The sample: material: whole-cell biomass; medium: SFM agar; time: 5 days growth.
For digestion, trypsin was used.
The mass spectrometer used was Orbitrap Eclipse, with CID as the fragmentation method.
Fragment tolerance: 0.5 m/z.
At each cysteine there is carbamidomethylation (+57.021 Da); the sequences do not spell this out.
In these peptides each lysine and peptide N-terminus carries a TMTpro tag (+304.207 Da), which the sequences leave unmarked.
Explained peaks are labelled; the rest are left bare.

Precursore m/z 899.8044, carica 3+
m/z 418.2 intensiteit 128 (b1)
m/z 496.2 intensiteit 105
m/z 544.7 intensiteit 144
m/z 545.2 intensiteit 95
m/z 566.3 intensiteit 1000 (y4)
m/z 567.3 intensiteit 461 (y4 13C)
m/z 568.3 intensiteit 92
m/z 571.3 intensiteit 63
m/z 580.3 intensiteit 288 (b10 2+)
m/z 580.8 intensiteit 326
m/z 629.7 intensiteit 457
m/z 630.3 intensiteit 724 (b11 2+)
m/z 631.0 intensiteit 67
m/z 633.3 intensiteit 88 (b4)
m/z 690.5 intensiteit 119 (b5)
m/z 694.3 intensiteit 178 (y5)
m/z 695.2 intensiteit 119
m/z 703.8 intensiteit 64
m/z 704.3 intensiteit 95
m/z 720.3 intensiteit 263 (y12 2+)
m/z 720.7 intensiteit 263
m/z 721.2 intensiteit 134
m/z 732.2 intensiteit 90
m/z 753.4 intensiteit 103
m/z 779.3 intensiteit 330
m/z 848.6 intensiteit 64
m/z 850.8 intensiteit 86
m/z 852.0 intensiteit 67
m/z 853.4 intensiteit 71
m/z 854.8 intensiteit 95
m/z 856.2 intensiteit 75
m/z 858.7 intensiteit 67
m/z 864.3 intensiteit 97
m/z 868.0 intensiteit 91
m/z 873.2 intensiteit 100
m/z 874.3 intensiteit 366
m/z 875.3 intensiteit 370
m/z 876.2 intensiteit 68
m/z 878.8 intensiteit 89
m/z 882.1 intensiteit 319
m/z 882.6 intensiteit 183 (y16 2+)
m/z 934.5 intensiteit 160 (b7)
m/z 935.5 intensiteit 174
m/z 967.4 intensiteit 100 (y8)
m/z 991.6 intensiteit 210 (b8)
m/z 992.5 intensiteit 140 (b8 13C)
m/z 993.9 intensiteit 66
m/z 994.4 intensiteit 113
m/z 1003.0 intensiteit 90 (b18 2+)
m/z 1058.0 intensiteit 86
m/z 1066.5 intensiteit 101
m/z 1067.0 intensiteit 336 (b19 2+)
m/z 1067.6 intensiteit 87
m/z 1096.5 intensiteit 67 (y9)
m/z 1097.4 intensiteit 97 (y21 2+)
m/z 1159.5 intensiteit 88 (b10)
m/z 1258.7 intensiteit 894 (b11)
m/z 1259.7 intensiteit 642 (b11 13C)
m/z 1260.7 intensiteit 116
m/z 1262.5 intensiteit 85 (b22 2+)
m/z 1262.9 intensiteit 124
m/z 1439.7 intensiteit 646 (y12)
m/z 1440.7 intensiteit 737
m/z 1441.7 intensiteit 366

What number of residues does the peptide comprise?
Residues: 23.

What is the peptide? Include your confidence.
  LSGAGPFGPAVPFVEDSAQPFFR - very strong